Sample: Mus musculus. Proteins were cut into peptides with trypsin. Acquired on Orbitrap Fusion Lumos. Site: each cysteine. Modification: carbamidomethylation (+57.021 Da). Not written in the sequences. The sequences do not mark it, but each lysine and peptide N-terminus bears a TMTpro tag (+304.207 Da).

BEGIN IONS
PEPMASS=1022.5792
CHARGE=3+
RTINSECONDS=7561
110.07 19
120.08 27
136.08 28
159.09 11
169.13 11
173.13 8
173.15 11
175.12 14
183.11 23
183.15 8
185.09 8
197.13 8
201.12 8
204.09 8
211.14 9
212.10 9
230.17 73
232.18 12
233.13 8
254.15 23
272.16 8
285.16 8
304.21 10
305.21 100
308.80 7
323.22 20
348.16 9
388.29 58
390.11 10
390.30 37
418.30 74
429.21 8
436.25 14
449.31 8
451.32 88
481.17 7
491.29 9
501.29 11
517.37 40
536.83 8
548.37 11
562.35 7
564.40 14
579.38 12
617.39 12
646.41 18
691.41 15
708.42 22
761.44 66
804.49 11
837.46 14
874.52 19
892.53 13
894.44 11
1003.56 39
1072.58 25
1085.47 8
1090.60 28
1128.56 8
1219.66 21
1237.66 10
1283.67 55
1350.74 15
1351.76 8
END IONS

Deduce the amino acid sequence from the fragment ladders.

The precursor appears at m/z 1022.5792 with charge 3+; its neutral mass is 3064.716 Da.

y ions, from the C-terminus, starting at water plus a proton (19.018):
y1 451.32: +432.30 = K(+304.21)
y2 579.38: +128.06 = Q
y3 708.42: +129.04 = E
y4 837.46: +129.04 = E
y? 1283.67: +446.21 = a gap, left open
From the last y ion to the intact peptide (MH+): 1782.05 = a gap, left open

The b-ion series, read from the N-terminus, with a start of 1.007 (one proton):
b1 418.30: +417.29 = L/I with the terminal +304.21
b2 517.37: +99.07 = V
b3 646.41: +129.04 = E
b4 761.44: +115.03 = D
b5 874.52: +113.08 = L/I
b6 1003.56: +129.04 = E
b7 1090.60: +87.04 = S
b8 1237.66: +147.06 = F
b9 1350.74: +113.08 = L/I

b 1350.74 plus y 1283.67 differs from the neutral mass plus two protons by 432.32 = K(+304.21)

Together the steps give LVEDLESFLK<446.21>EEQK, with each open stretch written as its mass. L stands for leucine or isoleucine, which have the same mass.

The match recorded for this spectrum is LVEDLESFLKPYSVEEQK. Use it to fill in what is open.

PYSV accounts for the 446.21 gap (calc. 446.217).
Calculated mass 3064.715 Da; observed 3064.716 Da.

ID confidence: 99%
Interpreted peaks:
ion	m/z
y1	451.32
y2	579.38
y3	708.42
y4	837.46
y8	1283.67
b1	418.30
b2	517.37
b3	646.41
b4	761.44
b5	874.52
b6	1003.56
b7	1090.60
b8	1237.66
b9	1350.74
y2-17	562.35
b7-18	1072.58
b8-18	1219.66
a1	390.30
internal PYS	348.16
immonium F	120.08
immonium Y	136.08
tag ion	305.21